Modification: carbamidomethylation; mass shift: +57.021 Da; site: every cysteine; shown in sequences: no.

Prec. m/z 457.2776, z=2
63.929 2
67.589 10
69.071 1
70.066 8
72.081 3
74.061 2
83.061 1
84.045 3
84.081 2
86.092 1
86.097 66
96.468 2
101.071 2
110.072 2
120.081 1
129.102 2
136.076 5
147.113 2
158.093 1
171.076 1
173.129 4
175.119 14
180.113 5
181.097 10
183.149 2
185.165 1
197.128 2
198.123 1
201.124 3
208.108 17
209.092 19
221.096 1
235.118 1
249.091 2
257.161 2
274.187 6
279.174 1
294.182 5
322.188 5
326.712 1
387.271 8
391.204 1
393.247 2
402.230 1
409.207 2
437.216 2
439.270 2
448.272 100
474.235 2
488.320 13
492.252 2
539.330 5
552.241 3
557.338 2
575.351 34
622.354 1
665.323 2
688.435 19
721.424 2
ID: QPISTIVR (confidence 99%)
Modifications: none | Molecular formula: C40H72N12O12 | Bonds covered: 7 of 7 | Organism: Pristionchus pacificus | Measured neutral mass: 912.541 Da | Order not fixed by the main ion series: none
Marked peaks: 448.272 (parent-H2O^2) | 86.097 (imm L/I) | 575.351 (y(5)) | 209.092 (b(2)-NH3) | 688.435 (y(6)) | 208.108 (b(2)-H2O) | 175.119 (y(1)) | 488.320 (y(4)) | 387.271 (y(3)) | 70.066 (imm P) | 274.187 (y(2)) | 173.129 (int IS-CO) | 201.124 (int IS) | 84.045 (imm Q-NH3) | 72.081 (imm V) | 393.247 (y(7)^2) | 74.061 (imm T) | 101.071 (a(1)) | 557.338 (y(5)-H2O) | 257.161 (y(2)-NH3) | 409.207 (b(4)-NH3) | 721.424 (b(7)-H2O) | 622.354 (b(6)-H2O) | 198.123 (a(2)) | 279.174 (y(5)-H2O^2) | 158.093 (y(1)-NH3)

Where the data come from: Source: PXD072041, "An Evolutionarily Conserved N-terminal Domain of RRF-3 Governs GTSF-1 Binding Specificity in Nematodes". Species listed for the study: Caenorhabditis briggsae and Pristionchus pacificus. Sample conditions: material: whole animals (gravid adults); genotype: wild type; treatment: IgG control (rabbit IgG); time: adult; extract: immunoprecipitation. Proteins were digested with trypsin. The mass spectrometer used was Q Exactive Plus, with HCD as the fragmentation method.